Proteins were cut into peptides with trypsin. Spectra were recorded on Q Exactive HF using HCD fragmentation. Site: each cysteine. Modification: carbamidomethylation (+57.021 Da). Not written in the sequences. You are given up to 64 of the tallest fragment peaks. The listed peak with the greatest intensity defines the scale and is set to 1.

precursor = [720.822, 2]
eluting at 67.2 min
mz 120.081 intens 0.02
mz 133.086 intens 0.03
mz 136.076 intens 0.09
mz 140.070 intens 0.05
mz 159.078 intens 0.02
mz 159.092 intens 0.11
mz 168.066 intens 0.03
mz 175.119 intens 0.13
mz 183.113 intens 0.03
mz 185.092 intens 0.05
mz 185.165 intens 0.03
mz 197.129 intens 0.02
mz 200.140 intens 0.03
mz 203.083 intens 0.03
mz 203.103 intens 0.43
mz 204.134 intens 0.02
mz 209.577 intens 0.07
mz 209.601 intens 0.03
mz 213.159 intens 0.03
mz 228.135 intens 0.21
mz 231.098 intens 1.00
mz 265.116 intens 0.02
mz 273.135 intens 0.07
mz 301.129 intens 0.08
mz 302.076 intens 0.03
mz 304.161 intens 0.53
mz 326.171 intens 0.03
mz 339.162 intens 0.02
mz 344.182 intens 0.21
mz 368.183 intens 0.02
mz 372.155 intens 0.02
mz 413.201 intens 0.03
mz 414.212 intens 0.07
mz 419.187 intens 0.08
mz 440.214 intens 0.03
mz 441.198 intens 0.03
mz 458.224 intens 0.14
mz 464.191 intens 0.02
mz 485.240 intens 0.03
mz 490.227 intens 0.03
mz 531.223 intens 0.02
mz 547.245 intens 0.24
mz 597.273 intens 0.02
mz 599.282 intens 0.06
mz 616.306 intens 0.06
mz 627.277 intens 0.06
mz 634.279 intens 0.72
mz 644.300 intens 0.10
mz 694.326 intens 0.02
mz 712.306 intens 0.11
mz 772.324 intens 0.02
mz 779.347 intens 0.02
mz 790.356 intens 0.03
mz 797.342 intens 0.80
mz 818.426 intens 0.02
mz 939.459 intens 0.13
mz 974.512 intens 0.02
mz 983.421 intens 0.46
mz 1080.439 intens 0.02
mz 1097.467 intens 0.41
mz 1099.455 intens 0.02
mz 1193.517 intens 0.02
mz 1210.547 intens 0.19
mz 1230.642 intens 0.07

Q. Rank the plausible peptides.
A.
- TELNWYSGADER (confident, 99%)

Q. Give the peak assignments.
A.
  175.119 y(1)+
  304.161 y(2)+
  419.187 y(3)+
  490.227 y(4)+
  547.245 y(5)+
  634.279 y(6)+
  797.342 y(7)+
  983.421 y(8)+
  1097.467 y(9)+
  1210.547 y(10)+
  231.098 b(2)+
  344.182 b(3)+
  458.224 b(4)+
  644.300 b(5)+
  1080.439 y(9)-NH3+
  1193.517 y(10)-NH3+
  326.171 b(3)-H2O+
  440.214 b(4)-H2O+
  441.198 b(4)-NH3+
  627.277 b(5)-NH3+
  203.103 a(2)+
  616.306 a(5)+
  712.306 precursor-NH3++
  200.140 int. LN-CO
  228.135 int. LN
  273.135 int. NW-CO
  301.129 int. NW
  414.212 int. LNW
  464.191 int. NWY
  136.076 immonium Y
  159.092 immonium W

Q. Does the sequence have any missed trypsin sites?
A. Zero.

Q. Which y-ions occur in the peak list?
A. y1, y2, y3, y4, y5, y6, y7, y8, y9 and y10.